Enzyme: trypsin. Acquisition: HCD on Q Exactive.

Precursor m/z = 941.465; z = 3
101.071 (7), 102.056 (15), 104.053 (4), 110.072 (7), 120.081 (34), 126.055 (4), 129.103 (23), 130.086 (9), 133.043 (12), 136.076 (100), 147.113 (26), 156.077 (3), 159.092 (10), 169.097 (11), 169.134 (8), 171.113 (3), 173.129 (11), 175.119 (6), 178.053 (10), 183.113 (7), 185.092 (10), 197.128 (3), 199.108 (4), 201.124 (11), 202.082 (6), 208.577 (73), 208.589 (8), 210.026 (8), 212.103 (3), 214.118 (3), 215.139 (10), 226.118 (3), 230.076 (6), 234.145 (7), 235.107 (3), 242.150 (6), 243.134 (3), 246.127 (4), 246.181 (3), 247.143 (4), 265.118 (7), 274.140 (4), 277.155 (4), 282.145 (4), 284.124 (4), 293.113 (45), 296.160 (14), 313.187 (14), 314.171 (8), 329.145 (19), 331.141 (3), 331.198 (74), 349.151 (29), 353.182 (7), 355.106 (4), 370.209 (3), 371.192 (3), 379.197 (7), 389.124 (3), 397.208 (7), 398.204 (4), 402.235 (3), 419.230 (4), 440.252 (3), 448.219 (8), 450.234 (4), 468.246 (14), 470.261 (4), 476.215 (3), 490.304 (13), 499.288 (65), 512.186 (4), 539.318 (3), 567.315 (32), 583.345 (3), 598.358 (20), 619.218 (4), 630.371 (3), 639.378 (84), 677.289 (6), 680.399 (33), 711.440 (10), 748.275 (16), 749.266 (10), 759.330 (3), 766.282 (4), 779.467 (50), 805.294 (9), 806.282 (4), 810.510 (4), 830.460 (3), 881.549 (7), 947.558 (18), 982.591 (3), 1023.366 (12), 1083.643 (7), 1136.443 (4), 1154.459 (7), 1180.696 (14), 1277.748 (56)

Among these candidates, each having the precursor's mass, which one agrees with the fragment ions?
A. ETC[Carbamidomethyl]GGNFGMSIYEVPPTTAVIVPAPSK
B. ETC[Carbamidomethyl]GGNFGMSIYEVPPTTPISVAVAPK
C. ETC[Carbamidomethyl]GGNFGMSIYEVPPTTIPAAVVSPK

ETC[Carbamidomethyl]GGNFGMSIYEVPPTTAVIVPAPSK, listed as A.

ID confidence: 0.99
Peak annotations: [(136.076, "imm(Y)"), (639.378, "y13(2+)"), (331.198, "y3"), (499.288, "y5"), (1277.748, "y13"), (293.113, "YE internal"), (120.081, "imm(F)"), (680.399, "y14-NH3(2+)"), (567.315, "PPTTAV internal"), (147.113, "y1"), (129.103, "y1-H2O"), (598.358, "y6"), (748.275, "b7-H2O"), (102.056, "a1"), (296.160, "PPT internal"), (1180.696, "y12"), (468.246, "PPTTA internal"), (313.187, "y3-H2O"), (133.043, "imm(C(cam))"), (1023.366, "b10-H2O"), (173.129, "SI-CO internal"), (169.097, "PA internal"), (201.124, "SI internal"), (711.440, "y7"), (185.092, "PS internal"), (130.086, "y1-NH3"), (805.294, "b8-H2O"), (314.171, "y3-NH3"), (169.134, "VP-CO internal"), (183.113, "SI-H2O internal"), (234.145, "y2"), (265.118, "YE-CO internal"), (1154.459, "b11"), (1083.643, "y11"), (881.549, "y9"), (397.208, "PPTT internal"), (353.182, "PAPS internal"), (470.261, "PTTAV internal"), (1136.443, "b11-H2O"), (104.053, "imm(M)"), (766.282, "b7"), (199.108, "PT internal"), (277.155, "IY internal"), (619.218, "b6"), (806.282, "b8-NH3"), (274.140, "TTA internal"), (810.510, "y8"), (630.371, "y13-H2O(2+)"), (389.124, "C[Carbamidomethyl]GGN internal"), (982.591, "y10"), (402.235, "y4"), (197.128, "VP internal"), (371.192, "PTTA internal"), (583.345, "PTTAVI internal"), (171.113, "AV internal")]